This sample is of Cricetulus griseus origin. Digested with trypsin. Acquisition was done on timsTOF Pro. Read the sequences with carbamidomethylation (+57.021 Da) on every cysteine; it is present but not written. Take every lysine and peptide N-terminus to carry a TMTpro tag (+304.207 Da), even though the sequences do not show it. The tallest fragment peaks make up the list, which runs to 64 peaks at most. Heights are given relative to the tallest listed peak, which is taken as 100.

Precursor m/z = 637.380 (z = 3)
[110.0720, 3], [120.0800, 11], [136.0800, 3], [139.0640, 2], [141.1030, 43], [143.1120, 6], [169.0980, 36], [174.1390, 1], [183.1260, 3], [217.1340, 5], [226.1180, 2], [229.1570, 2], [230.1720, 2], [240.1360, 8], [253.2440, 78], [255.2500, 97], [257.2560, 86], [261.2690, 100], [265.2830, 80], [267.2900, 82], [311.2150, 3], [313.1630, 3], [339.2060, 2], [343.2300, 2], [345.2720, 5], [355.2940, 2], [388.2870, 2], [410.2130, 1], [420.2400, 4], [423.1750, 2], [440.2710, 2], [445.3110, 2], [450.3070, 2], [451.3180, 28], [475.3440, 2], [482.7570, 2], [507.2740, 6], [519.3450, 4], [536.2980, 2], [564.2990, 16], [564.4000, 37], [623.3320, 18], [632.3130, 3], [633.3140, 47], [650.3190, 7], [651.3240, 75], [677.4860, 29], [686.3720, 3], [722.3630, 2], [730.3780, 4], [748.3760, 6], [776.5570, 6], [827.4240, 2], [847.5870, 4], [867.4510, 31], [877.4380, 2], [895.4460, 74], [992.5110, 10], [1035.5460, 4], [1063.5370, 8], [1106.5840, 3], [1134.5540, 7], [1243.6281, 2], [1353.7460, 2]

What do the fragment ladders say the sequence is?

Charge 3+ and m/z 637.380 put the neutral mass of the precursor at 1909.118 Da.

From a start of water plus a proton (19.018), the y ions read from the C-terminal end:
y1 451.3180: +432.3002 = K(+304.21)
y2 564.4000: +113.0820 = L/I
y3 677.4860: +113.0860 = L/I
y4 776.5570: +99.0710 = V
y5 847.5870: +71.0300 = A
From the last y ion to the whole peptide (MH+): 1062.54 = a gap of unknown composition

We read the b series from the N-terminus, starting from a proton (1.007):
b1 420.2400: +419.2327 = D with the terminal +304.21
b2 507.2740: +87.0340 = S
b3 564.2990: +57.0250 = G
b4 651.3240: +87.0250 = S
b5 748.3760: +97.0520 = P
b6 895.4460: +147.0700 = F
b7 992.5110: +97.0650 = P
b8 1063.5370: +71.0260 = A

matched_peptide = DSGSPFPAAVILK; calculated_mass = 1909.117 Da. These steps cannot tell L from I.

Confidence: 99%
Ions assigned:
- y1 +K, 451.3180
- y2 +L, 564.4000
- y3 +I, 677.4860
- y4 +V, 776.5570
- y5 +A, 847.5870
- b1 +D, 420.2400
- b2 +S, 507.2740
- b3 +G, 564.2990
- b4 +S, 651.3240
- b5 +P, 748.3760
- b6 +F, 895.4460
- b7 +P, 992.5110
- b8 +A, 1063.5370
- b9 +A, 1134.5540
- b4-H2O, 633.3140
- b5-H2O, 730.3780
- b6-H2O, 877.4380
- a3, 536.2980
- a4, 623.3320
- a6, 867.4510
- a8, 1035.5460
- a9, 1106.5840
- imm(F), 120.0800